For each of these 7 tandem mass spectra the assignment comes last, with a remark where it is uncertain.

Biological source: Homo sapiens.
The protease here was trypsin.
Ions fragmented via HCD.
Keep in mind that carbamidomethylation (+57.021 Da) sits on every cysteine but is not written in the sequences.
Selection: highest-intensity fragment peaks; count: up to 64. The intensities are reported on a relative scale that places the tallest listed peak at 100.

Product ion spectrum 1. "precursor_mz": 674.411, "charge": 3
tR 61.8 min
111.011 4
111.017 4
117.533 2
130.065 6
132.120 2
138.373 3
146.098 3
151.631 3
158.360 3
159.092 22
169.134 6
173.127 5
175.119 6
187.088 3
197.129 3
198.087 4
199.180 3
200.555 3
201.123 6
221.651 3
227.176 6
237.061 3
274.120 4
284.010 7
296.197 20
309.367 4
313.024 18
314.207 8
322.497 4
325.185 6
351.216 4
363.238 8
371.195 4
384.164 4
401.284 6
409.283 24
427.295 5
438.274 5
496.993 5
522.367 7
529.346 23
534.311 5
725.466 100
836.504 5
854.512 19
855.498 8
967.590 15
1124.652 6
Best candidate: ISLLLIQSWLEPVQLLR - confident, 99%
Calculated mass: 2020.2085 Da; Explained intensity: 73%; Measured neutral mass: 2020.211 Da; Residues the ladder does not order: I1-S2, L5-W9, P12-V13
Matched peaks:
725.466	y6
409.283	b4-H2O
529.346	y4
159.092	imm(W)
296.197	b3-H2O
854.512	y7
967.590	y8
363.238	y6++
314.207	b3
522.367	b5-H2O
169.134	PV-CO internal
325.185	PVQ internal
227.176	LL internal
201.123	b2
401.284	y3
175.119	y1
173.127	a2
427.295	b4
836.504	y7-H2O
438.274	PVQL internal
274.120	SW internal
197.129	PV internal
199.180	LL-CO internal

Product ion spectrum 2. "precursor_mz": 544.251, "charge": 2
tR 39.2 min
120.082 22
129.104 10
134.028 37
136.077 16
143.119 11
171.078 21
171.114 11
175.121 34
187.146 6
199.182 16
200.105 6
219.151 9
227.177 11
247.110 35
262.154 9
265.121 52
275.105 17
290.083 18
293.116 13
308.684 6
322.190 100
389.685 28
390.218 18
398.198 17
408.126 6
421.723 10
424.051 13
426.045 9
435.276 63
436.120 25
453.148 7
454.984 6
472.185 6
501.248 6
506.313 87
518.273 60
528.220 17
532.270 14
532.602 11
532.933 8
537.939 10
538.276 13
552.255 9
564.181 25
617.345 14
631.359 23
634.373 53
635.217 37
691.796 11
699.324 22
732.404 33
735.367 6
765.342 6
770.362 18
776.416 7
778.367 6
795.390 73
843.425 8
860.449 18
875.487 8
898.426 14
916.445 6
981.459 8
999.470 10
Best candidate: EYCQ(+0.98)AIFR - confident, 99%
Calculated mass: 1086.4804 Da; Explained intensity: 47%; Measured neutral mass: 1086.487 Da; Residues the ladder does not order: E1-Y2
Matched peaks:
322.190	y2
506.313	y4
795.390	y6
435.276	y3
265.121	a2
635.217	b5-H2O
175.121	y1
389.685	y6-NH3++
564.181	b4-H2O
120.082	imm(F)
290.083	CQ(+0.98) internal
275.105	b2-H2O
398.198	y6++
136.077	imm(Y)
293.116	b2
453.148	b3
778.367	y6-NH3

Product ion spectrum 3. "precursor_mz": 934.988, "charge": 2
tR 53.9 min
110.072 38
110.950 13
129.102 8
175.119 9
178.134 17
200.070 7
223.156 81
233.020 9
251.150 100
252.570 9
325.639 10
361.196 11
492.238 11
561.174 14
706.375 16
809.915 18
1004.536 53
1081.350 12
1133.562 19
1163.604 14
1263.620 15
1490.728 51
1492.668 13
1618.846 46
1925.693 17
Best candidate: HLKDLEEGIQTLMWR - confident, 99%
Calculated mass: 1867.9615 Da; Explained intensity: 66%; Measured neutral mass: 1867.961 Da; Residues the ladder does not order: H1-L2, D4-E7, G8-Q10, T11-L12
Matched peaks:
251.150	b2
223.156	a2
1004.536	y8
1490.728	y12
110.072	imm(H)
809.915	y13++
706.375	y5
1163.604	b10
361.196	y2
492.238	y3
175.119	y1

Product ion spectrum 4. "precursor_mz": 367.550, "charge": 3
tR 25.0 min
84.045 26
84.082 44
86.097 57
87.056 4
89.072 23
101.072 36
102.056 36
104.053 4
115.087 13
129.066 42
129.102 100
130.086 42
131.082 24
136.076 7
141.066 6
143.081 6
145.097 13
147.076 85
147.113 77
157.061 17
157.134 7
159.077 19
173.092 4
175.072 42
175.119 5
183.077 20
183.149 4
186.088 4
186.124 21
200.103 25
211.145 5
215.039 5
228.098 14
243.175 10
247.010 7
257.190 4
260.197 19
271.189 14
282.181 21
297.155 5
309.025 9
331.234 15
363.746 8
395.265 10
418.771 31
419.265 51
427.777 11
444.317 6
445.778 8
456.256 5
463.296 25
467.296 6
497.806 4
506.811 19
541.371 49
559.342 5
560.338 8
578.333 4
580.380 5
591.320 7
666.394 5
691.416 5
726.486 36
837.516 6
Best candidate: SSAQGKPLALK via the M+1 peak - probable, 90%
Calculated mass: 1098.6397 Da; Explained intensity: 75%; Measured neutral mass: 1099.628 Da (M+1 peak); Residues the ladder does not order: G5-K6
Matched peaks:
129.102	y1-H2O
147.076	a2
147.113	y1
86.097	imm(L/I)
419.265	y8-NH3++
541.371	y5
84.082	imm(K-NH3)
130.086	y1-NH3
175.072	b2
726.486	y7
101.072	imm(Q)
84.045	imm(Q-NH3)
200.103	AQ internal
463.296	y9++
131.082	SA-CO internal
186.124	GK internal
282.181	PLA internal
506.811	y10++
159.077	SA internal
260.197	y2
157.061	b2-H2O
331.234	y3
228.098	b3-H2O
271.189	y5++
427.777	y8++
395.265	PLAL internal
363.746	y7++
141.066	SA-H2O internal
444.317	y4
837.516	y8-NH3
211.145	PL internal
183.149	PL-CO internal
497.806	y10-H2O++
186.088	QG internal

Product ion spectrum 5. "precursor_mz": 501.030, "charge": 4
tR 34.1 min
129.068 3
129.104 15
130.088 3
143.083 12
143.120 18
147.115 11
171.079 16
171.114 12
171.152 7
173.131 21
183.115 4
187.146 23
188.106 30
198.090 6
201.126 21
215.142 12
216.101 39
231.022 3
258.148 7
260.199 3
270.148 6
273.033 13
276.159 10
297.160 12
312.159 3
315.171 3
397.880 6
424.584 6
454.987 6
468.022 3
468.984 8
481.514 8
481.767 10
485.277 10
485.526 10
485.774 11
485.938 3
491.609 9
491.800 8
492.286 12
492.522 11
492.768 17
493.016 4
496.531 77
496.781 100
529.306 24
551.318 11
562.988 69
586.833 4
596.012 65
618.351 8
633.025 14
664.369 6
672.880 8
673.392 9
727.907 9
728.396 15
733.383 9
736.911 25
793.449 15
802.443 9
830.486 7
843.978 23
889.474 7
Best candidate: NTVTIQQEKLLAEKEEK - confident, 99%
Calculated mass: 2000.0790 Da; Explained intensity: 69%; Measured neutral mass: 2000.091 Da; Residues the ladder does not order: N1-T2, Q7-L11, A12-E15
Matched peaks:
496.781	precursor-NH3++++
496.531	precursor-H2O++++
562.988	y14+++
596.012	y15+++
216.101	b2
188.106	a2
736.911	y12++
529.306	b5
843.978	y14++
187.146	TI-CO internal
201.126	TV internal
173.131	TV-CO internal
793.449	y13++
129.104	y1-H2O
728.396	y12-NH3++
297.160	b3-H2O
215.142	TI internal
147.115	y1
276.159	y2
727.907	y12-H2O++
733.383	y6
491.609	y12+++
672.880	y11++
258.148	y2-H2O
664.369	y11-NH3++
198.090	b2-H2O
183.115	TV-H2O internal
130.088	y1-NH3
315.171	b3

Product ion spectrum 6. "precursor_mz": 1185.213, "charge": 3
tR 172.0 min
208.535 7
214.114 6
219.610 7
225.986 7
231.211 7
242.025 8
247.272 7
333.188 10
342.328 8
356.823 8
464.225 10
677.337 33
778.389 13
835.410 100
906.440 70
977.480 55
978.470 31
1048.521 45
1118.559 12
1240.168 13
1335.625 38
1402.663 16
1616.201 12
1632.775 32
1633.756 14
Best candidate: N(+0.98)DLFLSEVFHQAMVDVNEEGTEAAAGTGGVMTGR - possible, 55%; NDLFLSEVFHQ(+0.98)AMVDVNEEGTEAAAGTGGVMTGR - unlikely, 35%
Measured neutral mass: 3552.617 Da
Matched peaks, taking the likeliest candidate:
835.410	y9
906.440	y10
977.480	y11
1048.521	y12
1335.625	y15
677.337	y7
1632.775	b14
1402.663	b12
778.389	y8
464.225	y4
333.188	y3

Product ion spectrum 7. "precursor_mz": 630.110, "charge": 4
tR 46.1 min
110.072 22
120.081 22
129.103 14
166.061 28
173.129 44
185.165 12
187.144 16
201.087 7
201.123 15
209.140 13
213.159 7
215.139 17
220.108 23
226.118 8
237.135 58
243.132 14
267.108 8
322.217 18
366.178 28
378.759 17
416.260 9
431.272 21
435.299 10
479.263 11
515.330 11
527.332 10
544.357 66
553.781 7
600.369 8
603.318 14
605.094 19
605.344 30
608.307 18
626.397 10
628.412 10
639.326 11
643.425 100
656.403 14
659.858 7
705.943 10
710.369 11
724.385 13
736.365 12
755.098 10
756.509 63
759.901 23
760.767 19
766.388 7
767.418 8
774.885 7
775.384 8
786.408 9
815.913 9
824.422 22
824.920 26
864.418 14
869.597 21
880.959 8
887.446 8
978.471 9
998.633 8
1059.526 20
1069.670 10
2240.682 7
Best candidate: VHELEQQNKVLEAELLVLRQK via the M+1 peak - probable, 90%
Calculated mass: 2515.4122 Da; Explained intensity: 74%; Measured neutral mass: 2516.411 Da (M+1 peak); Residues the ladder does not order: R19-K21
Matched peaks:
643.425	y5
544.357	y4
756.509	y6
237.135	b2
605.344	y20++++ M+1
366.178	b3
824.920	b14++ M+1
759.901	b13++
110.072	imm(H)
824.422	b14++
431.272	y3
869.597	y7
760.767	y19+++
605.094	y20++++
608.307	b5
322.217	y5++
215.139	EL-CO internal
378.759	y6++
656.403	y11++
129.103	y1-H2O
603.318	b10++
864.418	b7
243.132	EL internal
724.385	b12++
209.140	a2
736.365	b6
185.165	VL-CO internal
479.263	b4
705.943	y12++
626.397	y5-NH3
1069.670	y9
435.299	y7++
527.332	y4-NH3
978.471	b8
815.913	b14-NH3++
880.959	b15++
998.633	y8
267.108	HE internal
213.159	VL internal
659.858	b11++
201.087	EA internal
553.781	b9++